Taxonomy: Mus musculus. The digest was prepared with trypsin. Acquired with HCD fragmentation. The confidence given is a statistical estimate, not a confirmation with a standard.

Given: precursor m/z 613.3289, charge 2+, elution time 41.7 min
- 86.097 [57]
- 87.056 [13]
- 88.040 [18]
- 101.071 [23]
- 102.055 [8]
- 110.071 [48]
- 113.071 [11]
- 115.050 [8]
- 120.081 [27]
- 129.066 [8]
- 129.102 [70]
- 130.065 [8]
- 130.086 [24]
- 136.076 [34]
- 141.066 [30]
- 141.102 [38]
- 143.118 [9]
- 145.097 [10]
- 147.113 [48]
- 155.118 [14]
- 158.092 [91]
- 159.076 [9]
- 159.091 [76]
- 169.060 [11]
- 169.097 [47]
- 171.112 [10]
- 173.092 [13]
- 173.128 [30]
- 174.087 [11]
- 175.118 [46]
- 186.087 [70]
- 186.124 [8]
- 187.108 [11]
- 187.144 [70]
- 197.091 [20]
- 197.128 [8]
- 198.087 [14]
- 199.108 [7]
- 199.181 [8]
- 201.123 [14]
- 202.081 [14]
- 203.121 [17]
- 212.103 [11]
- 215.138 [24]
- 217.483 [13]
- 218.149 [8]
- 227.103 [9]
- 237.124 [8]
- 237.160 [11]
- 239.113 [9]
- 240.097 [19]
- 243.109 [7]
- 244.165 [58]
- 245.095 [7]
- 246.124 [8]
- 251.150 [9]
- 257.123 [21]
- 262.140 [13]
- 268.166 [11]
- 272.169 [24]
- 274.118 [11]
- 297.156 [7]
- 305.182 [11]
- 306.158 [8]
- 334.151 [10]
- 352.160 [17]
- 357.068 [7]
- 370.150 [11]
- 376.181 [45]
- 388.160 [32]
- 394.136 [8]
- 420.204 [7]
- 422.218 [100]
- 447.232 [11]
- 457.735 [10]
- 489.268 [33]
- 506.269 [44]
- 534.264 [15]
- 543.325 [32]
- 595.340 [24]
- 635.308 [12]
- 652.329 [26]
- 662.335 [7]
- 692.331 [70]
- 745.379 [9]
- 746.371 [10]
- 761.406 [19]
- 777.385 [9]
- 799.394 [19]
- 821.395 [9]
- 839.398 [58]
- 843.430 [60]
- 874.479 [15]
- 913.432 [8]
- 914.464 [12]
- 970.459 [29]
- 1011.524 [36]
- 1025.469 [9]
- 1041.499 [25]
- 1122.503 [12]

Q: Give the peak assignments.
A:
y1 +R	175.118
y6	746.371
y7 +P	843.430
y7^2	422.218
y8 +A	914.464
y8^2	457.735
y9 +P	1011.524
y9^2	506.269
b2 +TL	215.138
y1-NH3	158.092
b2-H2O	197.128
a2	187.144
imm(L/I)	86.097
imm(N)	87.056
imm(D)	88.040
imm(Q)	101.071

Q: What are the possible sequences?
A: TLPAPNQDTLR
Assignment confidence: near certain, 99%
Probably co-isolated: NAAGNFYINDK (2+), giving y1 147.113, b2 186.087, b3 257.123, y2 262.140, y3 376.181, y4 489.268, y5 652.329, y6 799.394, y8 970.459, y9 1041.499